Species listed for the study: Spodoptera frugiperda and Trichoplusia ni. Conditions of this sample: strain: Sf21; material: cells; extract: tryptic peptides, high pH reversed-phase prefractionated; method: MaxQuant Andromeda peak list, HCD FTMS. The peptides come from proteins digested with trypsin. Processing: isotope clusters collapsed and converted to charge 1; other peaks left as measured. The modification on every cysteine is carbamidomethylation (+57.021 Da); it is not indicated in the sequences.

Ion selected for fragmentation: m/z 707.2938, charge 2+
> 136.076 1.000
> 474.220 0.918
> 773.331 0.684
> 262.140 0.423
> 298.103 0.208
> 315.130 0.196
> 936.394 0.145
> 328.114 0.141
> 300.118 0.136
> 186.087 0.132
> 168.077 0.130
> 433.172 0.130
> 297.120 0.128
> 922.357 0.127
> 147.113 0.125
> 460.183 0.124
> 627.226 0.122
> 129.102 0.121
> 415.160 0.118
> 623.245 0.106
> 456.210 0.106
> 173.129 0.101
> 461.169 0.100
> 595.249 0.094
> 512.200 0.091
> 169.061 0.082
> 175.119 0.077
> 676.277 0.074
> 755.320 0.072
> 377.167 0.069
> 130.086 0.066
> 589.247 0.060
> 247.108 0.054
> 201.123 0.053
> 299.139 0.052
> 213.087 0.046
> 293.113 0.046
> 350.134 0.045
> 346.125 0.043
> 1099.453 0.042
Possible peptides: {"QGEYYPSDPDDK": "99%"}
Mods: none | Monoisotopic mass: 1412.5732 Da | Bonds covered: 10 of 11 | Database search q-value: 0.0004 | Precursor neutral mass: 1412.573 Da
What each peak is:
147.113	y1
262.140	y2
377.167	y3
474.220	y4
589.247	y5
676.277	y6
773.331	y7
936.394	y8
1099.453	y9
186.087	b2
315.130	b3
129.102	y1-H2O
130.086	y1-NH3
456.210	y4-H2O
755.320	y7-H2O
168.077	b2-H2O
169.061	b2-NH3
297.120	b3-H2O
298.103	b3-NH3
460.183	b4-H2O
461.169	b4-NH3
623.245	b5-H2O
922.357	b8-H2O
213.087	int. DP
293.113	int. EY
300.118	int. PSD
328.114	int. DPD
350.134	int. GEY
512.200	int. PSDPD
627.226	int. PSDPDD
136.076	imm. Y